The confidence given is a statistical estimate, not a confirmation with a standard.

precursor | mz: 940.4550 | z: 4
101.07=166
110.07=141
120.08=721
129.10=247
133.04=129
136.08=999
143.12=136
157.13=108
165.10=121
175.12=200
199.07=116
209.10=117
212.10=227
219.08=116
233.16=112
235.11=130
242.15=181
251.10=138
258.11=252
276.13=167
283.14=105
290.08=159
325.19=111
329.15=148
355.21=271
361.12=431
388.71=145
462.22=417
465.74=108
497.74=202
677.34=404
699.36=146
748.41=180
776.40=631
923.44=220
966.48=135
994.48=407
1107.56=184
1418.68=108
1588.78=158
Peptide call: RFQSSAVM(ox)ALQEAC(cam)EAYLVGLFEDTNLC(cam)AIHAK (confidence 0.90)
Share of listed intensity explained: 84%
Cleavages seen: 9 of 32
Protein match: Histone H3.1 (H3C1, P68431)
Neutral mass: 3757.791 Da
Ion assignments: 355.21 y(3), 699.36 y(6), 1418.68 y(12), 1588.78 y(14), 677.34 b(6), 776.40 b(7), 388.71 b(7)++, 923.44 b(8), 462.22 b(8)++, 994.48 b(9), 497.74 b(9)++, 1107.56 b(10), 129.10 y(1)-H2O, 748.41 a(7), 966.48 a(9), 209.10 HA internal, 219.08 M(ox)A internal, 235.11 AY internal, 242.15 LQ internal, 258.11 QE internal, 276.13 FQ internal, 290.08 C(cam)E internal, 329.15 QEA internal, 361.12 EAC(cam) internal, 101.07 immonium Q, 110.07 immonium H, 120.08 immonium F, 133.04 immonium C(cam), 136.08 immonium Y

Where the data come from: The material is from Homo sapiens. Sample details: material: peripheral blood mononuclear cells; treatment: inflammatory stimulation plus dexamethasone; extract: nuclear proteins; method: Q Exactive LC-MS/MS. Spectra were acquired by HCD fragmentation.